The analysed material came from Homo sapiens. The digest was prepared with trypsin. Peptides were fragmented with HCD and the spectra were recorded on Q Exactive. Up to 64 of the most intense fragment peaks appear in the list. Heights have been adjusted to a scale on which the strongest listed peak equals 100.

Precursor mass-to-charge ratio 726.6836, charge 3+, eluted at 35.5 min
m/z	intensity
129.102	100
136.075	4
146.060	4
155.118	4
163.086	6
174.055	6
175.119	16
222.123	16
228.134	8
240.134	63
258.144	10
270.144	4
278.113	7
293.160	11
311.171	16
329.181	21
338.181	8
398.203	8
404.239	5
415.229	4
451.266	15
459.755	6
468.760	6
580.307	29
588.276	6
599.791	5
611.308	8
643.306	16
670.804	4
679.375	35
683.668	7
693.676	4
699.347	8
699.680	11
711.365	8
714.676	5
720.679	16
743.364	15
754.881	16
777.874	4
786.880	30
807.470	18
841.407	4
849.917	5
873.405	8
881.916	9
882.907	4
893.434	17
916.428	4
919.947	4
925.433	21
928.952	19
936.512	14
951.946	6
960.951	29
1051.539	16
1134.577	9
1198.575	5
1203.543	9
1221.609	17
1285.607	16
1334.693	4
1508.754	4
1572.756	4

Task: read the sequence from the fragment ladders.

Neutral mass 2177.029 Da (precursor m/z 726.6836, 3+).

y series, C-terminal end first, starting from the mass of water plus a proton (19.018):
y1 175.119: +156.101 = R
y2 338.181: +163.062 = Y
y3 451.266: +113.085 = L/I
y4 580.307: +129.041 = E
y5 679.375: +99.068 = V
y6 807.470: +128.095 = K
y7 936.512: +129.042 = E
y8 1051.539: +115.027 = D
y9 1198.575: +147.036 = M(+15.99)
y10 1285.607: +87.032 = S
y 1572.756: +287.149 = a gap that may be M + R (this step gives no order)
Delta (MH+ - last y): 605.28 = an open gap

b series, reading in from the N-terminus, initial value a proton (1.007):
b2 258.144: +257.137 = a gap that may be E + K, or R + T (this step gives no order)
b3 329.181: +71.037 = A
b 893.434: +564.253 = an open gap

The complement of y 1572.756 lies 277.11 from b 329.181: a gap that may be N + Y (this step gives no order)

Together the steps give <257.137>A<277.11><287.149>SM(ox)DEKVELYR, with each open stretch written as its mass. L = Leu or Ile.

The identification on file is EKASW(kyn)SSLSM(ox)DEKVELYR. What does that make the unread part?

257.137: EK, 257.138 by calculation
277.11: SW(kyn), 277.106 by calculation
287.149: SSL, 287.148 by calculation
The whole peptide comes to 2177.031 Da, against 2177.029 measured.

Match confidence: fairly confident, 90%
Fragment assignments: 136.075 -> imm Y; 175.119 -> y1; 240.134 -> b2-H2O; 258.144 -> b2; 278.113 -> int(SW(kyn)); 311.171 -> b3-H2O; 329.181 -> b3; 338.181 -> y2; 398.203 -> b4-H2O; 404.239 -> y6++; 451.266 -> y3; 459.755 -> y7-H2O++; 468.760 -> y7++; 580.307 -> y4; 588.276 -> b5-H2O; 599.791 -> y9++; 611.308 -> y10-CH4SO++; 643.306 -> y10++; 679.375 -> y5; 683.668 -> y17+++; 711.365 -> y12-CH4SO++; 720.679 -> p-H2O+++; 743.364 -> y12++; 754.881 -> y13-CH4SO++; 777.874 -> y13-H2O++; 786.880 -> y13++; 807.470 -> y6; 849.917 -> y14-CH4SO++; 873.405 -> y14-NH3++; 881.916 -> y14++; 893.434 -> b8; 916.428 -> y15-H2O++; 925.433 -> y15++; 928.952 -> y16-CH4SO++; 936.512 -> y7; 951.946 -> y16-H2O++; 960.951 -> y16++; 1051.539 -> y8; 1134.577 -> y9-CH4SO; 1198.575 -> y9; 1221.609 -> y10-CH4SO; 1285.607 -> y10; 1334.693 -> y11-CH4SO; 1508.754 -> y13-CH4SO; 1572.756 -> y13